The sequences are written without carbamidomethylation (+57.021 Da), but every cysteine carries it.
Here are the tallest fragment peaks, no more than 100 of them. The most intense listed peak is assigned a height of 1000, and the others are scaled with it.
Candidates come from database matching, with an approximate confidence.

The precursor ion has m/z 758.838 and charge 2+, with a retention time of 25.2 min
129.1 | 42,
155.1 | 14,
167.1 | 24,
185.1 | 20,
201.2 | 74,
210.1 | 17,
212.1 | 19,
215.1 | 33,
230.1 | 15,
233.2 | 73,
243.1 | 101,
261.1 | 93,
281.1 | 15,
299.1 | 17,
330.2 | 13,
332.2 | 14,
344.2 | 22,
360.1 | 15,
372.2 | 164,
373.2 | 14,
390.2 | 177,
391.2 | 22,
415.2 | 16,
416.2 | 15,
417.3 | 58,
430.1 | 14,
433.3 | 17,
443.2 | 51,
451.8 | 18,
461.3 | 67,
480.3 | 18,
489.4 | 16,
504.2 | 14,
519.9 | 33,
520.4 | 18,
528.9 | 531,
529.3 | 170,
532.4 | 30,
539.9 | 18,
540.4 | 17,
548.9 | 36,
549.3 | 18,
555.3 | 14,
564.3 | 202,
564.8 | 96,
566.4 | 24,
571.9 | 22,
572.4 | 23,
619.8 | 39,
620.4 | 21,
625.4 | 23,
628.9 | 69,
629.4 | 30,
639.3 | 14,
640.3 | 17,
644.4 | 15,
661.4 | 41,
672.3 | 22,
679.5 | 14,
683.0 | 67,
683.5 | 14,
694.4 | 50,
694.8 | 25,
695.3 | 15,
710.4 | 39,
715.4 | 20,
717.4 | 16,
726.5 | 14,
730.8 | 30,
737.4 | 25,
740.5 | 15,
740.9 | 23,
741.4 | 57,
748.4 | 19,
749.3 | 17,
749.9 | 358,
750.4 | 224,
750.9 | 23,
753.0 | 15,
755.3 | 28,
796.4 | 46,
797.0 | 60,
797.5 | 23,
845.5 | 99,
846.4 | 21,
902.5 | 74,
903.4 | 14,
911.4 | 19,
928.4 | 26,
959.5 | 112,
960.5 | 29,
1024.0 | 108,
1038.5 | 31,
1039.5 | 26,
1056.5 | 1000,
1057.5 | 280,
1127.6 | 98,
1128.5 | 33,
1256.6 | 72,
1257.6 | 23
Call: EMEAPGGPSEDRGGK
Assignment confidence: 99%
Theoretical neutral mass: 1515.6624 Da
Explained intensity: 64%
Organism: Homo sapiens
Neutral mass: 1515.661 Da
Order taken from the database: M2-E3, P8-S9, R12-K15
Identified fragments: y1-H2O 129.1, a2 233.2, b2-H2O 243.1, b2 or y3 261.1, b3-H2O 372.2, b3-H2O isotope 373.2, b3 390.2, b3 isotope 391.2, y4 417.3, b4-H2O 443.2, b4 461.3, y11++ 528.9, y5 532.4, y12++ 564.3, y6 661.4, b7 672.3, y14++ 694.4, a8 741.4, parent-H2O++ 749.9, y8 845.5, y8 isotope 846.4, y9 902.5, y9 isotope 903.4, y10 959.5, y10 isotope 960.5, y11-H2O 1038.5, y11 1056.5, y11 isotope 1057.5, y12 1127.6, y12 isotope 1128.5

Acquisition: Source species: Homo sapiens. The proteins had been digested by trypsin. Fragmentation by HCD; spectra measured on Orbitrap Fusion Lumos. Fragments were measured at unit resolution, so match them within 0.5 m/z.